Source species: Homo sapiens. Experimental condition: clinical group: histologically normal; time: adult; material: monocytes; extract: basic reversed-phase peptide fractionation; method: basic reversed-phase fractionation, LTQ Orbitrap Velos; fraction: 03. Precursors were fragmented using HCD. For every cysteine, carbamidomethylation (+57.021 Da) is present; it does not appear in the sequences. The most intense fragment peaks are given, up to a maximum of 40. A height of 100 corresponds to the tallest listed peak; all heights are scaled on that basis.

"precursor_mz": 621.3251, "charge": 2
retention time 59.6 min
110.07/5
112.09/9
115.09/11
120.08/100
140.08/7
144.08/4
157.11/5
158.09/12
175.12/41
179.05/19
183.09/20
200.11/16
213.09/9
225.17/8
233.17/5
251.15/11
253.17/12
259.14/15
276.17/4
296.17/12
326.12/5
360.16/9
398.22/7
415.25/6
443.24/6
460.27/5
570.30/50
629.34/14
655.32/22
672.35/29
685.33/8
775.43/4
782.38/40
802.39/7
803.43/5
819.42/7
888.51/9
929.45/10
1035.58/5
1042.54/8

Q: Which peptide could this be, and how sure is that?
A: (+43.01)-RLFPDFFTR (0.99)

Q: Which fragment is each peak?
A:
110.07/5 [unassigned]
112.09/9 [immonium R-NH3]
115.09/11 [unassigned]
120.08/100 [immonium F]
140.08/7 [unassigned]
144.08/4 [unassigned]
157.11/5 [y1-H2O]
158.09/12 [y1-NH3]
175.12/41 [y1]
179.05/19 [unassigned]
183.09/20 [unassigned]
200.11/16 [b1]
213.09/9 [int. PD]
225.17/8 [unassigned]
233.17/5 [unassigned]
251.15/11 [unassigned]
253.17/12 [unassigned]
259.14/15 [y2-NH3]
276.17/4 [y2]
296.17/12 [b2-NH3]
326.12/5 [unassigned]
360.16/9 [int. FPD]
398.22/7 [unassigned]
415.25/6 [unassigned]
443.24/6 [b3-NH3]
460.27/5 [b3]
570.30/50 [y4]
629.34/14 [unassigned]
655.32/22 [b5-NH3]
672.35/29 [b5]
685.33/8 [y5]
775.43/4 [unassigned]
782.38/40 [y6]
802.39/7 [b6-NH3]
803.43/5 [unassigned]
819.42/7 [b6]
888.51/9 [unassigned]
929.45/10 [y7]
1035.58/5 [unassigned]
1042.54/8 [y8]